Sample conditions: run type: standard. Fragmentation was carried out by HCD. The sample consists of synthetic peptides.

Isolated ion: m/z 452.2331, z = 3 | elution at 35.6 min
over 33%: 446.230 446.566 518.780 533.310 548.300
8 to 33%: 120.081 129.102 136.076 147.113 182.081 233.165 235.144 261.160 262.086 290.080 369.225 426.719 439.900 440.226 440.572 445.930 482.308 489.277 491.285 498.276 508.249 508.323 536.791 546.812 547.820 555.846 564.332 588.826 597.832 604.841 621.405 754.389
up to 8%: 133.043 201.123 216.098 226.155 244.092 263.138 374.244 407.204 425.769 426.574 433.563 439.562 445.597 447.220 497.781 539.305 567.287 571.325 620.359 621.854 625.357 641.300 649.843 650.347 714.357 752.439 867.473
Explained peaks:
533.31 y10²⁺
446.57 precursor-H2O³⁺+i
446.23 precursor-H2O³⁺
120.08 immonium F
491.29 y4-NH3
597.83 y11²⁺
262.09 a2
129.10 y1-H2O
290.08 b2
588.83 y11-H2O²⁺
147.11 y1
752.44 y6
244.09 int. EGG
133.04 a1
Candidate sequences:
* C[Carbamidomethyl]EGGKAMLFTLK: fairly confident, 90%
Modified residues: carbamidomethylation on C1; Chemical formula: C59H99N15O17S2; Theoretical neutral mass: 1353.6785 Da; Mass error: -0.7 ppm; Matched intensity: 31%; Cleavages seen: 4 of 11; Precursor neutral mass: 1353.677 Da; Order not shown by the fragments: G3-A6, M7-L11